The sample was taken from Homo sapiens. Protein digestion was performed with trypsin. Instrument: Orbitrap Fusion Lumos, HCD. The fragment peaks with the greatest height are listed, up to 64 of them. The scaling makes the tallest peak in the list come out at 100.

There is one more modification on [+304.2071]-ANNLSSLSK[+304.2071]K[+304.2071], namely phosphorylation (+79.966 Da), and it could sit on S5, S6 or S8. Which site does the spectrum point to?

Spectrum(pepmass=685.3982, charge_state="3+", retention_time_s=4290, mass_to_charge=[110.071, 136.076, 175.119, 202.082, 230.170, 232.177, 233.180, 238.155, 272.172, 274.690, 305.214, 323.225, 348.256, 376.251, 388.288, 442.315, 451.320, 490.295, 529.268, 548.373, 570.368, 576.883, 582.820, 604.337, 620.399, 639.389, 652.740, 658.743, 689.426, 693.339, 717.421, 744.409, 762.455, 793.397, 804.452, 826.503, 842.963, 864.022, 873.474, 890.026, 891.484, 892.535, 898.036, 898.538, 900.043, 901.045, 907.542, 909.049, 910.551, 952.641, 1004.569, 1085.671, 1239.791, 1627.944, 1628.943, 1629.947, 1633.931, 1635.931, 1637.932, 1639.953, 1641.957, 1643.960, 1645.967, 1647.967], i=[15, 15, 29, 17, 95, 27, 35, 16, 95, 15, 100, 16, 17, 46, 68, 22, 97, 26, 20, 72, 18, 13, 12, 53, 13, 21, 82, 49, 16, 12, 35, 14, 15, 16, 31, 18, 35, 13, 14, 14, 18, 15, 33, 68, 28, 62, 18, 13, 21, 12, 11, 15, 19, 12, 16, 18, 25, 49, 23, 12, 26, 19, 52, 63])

Judged by b6 at 891.484 and b7 at 1004.569, the fit is to S8 and not to S6. The evidence from b5 at 804.452, b6 at 891.484 and b7 at 1004.569 fits S8 and not S5. The site is S8, that is, [+304.2071]-ANNLSSLS[+79.9663]K[+304.2071]K[+304.2071].

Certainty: very high
Explained peaks:
mz,ion
305.21,tag ion
451.32,y1
652.74,p-H3PO4(3+)
604.34,b3
376.25,b1
717.42,b4
804.45,b5
490.30,b2
442.32,y2(2+)
1239.79,y6-H3PO4
891.48,b6
348.26,a1
689.43,a4
873.47,b6-H2O
620.40,y6-H3PO4(2+)
576.88,y5-H3PO4(2+)
952.64,y3-H3PO4
1004.57,b7